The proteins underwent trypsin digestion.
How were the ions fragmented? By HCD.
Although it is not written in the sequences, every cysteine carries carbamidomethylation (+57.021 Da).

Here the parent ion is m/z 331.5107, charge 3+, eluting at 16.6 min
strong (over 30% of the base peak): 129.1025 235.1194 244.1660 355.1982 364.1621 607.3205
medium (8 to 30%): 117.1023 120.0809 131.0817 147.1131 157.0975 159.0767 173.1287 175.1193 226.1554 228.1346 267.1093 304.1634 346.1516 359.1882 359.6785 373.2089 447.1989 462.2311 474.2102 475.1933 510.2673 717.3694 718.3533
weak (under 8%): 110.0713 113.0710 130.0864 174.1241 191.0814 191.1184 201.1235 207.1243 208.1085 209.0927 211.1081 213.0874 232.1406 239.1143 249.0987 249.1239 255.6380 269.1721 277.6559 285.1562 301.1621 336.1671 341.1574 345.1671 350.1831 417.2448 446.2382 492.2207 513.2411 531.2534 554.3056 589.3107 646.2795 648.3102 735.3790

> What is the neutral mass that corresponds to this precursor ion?
991.510 Da, i.e. (m/z − 1.00728) × 3.

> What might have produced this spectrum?
* TGVQPHEPK | 99%

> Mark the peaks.
110.0713 -> immonium H, 129.1025 -> y1-H2O, 130.0864 -> y1-NH3, 131.0817 -> a2, 147.1131 -> y1, 159.0767 -> b2, 226.1554 -> y2-H2O, 244.1660 -> y2, 255.6380 -> y4^2+, 285.1562 -> int. GVQ, 304.1634 -> y5^2+, 346.1516 -> int. PHE-H2O, 355.1982 -> y3-H2O, 359.1882 -> y6-H2O^2+, 359.6785 -> y6-NH3^2+, 364.1621 -> int. PHE, 373.2089 -> y3, 446.2382 -> y8^2+, 492.2207 -> int. QPHE, 510.2673 -> y4, 589.3107 -> y5-H2O, 607.3205 -> y5, 717.3694 -> y6-H2O, 718.3533 -> y6-NH3, 735.3790 -> y6

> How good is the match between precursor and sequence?
The deviation from the calculated m/z of 331.5102 is +1.6 ppm.

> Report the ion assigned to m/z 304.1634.
The peak at m/z 304.1634 is y5^2+: the last 5 residues (PHEPK), charge 2+.

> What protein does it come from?
Tectonin beta-propeller repeat-containing protein 1 (TECPR1, Q7Z6L1), residues 1111 to 1119.

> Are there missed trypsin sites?
None.